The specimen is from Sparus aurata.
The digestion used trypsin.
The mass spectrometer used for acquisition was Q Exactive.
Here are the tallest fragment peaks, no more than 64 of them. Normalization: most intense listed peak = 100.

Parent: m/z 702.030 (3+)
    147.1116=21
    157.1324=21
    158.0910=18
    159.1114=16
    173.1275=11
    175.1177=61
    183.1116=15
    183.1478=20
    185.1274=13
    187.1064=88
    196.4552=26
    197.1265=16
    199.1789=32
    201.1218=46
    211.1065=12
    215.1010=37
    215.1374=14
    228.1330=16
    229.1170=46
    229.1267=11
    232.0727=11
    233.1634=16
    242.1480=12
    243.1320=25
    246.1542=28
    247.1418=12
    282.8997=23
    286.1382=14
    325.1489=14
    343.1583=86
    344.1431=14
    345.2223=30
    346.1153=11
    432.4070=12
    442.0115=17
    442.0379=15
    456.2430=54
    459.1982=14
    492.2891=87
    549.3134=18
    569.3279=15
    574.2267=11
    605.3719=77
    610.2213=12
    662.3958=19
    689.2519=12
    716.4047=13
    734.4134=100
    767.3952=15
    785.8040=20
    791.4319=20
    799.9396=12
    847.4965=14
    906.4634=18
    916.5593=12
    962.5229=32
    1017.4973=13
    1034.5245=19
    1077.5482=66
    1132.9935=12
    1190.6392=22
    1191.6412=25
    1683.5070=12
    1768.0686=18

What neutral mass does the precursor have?
It is 2103.068 Da, since (m/z − 1.00728) × 3 gives that value.

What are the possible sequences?
DVQILNC(+57.02)ALDDIEIFVAR [firm]

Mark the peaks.
internal AL-CO at 157.1324, y1-NH3 at 158.0910, y1 at 175.1177, internal AL at 185.1274, a2 at 187.1064, internal LD-CO at 201.1218, b2 at 215.1010, internal IE-CO at 215.1374, internal VQ at 228.1330, internal LD at 229.1170, y2-NH3 at 229.1267, internal C(+57.02)A at 232.0727, internal QI at 242.1480, internal IE at 243.1320, y2 at 246.1542, internal FV at 247.1418, b3-H2O at 325.1489, b3 at 343.1583, internal LDD at 344.1431, y3 at 345.2223, internal NC(+57.02)A at 346.1153, b4 at 456.2430, internal LNC(+57.02)A at 459.1982, y4 at 492.2891, b5 at 569.3279, y5 at 605.3719, y6-H2O at 716.4047, y6 at 734.4134, y7 at 847.4965, y8 at 962.5229, y9 at 1077.5482, y10 at 1190.6392, y10 isotope at 1191.6412

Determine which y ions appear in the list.
y1, y2, y3, y4, y5, y6, y7, y8, y9 and y10.